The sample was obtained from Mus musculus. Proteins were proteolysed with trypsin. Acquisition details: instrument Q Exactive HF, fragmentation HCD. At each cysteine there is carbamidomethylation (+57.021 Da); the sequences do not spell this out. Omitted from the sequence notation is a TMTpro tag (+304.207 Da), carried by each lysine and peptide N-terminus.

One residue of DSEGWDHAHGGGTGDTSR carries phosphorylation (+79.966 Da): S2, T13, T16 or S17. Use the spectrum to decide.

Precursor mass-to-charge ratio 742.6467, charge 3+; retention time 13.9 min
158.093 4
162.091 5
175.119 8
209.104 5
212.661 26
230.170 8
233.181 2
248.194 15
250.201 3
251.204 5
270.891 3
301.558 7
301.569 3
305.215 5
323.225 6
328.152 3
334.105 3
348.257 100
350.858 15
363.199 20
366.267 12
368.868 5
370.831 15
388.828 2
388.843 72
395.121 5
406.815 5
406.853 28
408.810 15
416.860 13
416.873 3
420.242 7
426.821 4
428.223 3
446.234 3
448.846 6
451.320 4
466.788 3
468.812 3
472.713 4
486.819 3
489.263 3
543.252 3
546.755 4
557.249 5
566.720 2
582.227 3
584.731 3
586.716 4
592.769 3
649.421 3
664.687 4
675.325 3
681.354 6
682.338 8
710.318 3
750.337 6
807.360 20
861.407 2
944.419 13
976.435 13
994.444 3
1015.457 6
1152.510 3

Modification site S2, peptide DS[+79.9663]EGWDHAHGGGTGDTSR. Take y9 at 807.360, y10 at 944.419 and y11 at 1015.457: this evidence fits S2 and not T13. On the basis of y3 at 363.199, y9 at 807.360 and y10 at 944.419, the site that fits is S2, not T16. Localization to S2 is in line with y3 at 363.199, y9 at 807.360 and y10 at 944.419; localization to S17 is not.

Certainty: 99%
Peak annotations: y3 = 363.199 | y9 = 807.360 | b6-H3PO4 = 976.435 | y10 = 944.419 | y1 = 175.119 | b1 = 420.242 | y11 = 1015.457 | y8 = 750.337 | b7-H3PO4^2 = 557.249 | cleaved tag = 305.215 | y10^2 = 472.713 | y1-NH3 = 158.093 | b2-H3PO4 = 489.263 | y12 = 1152.510 | b4-H3PO4 = 675.325 | b8-H3PO4^2 = 592.769 | b5-H3PO4 = 861.407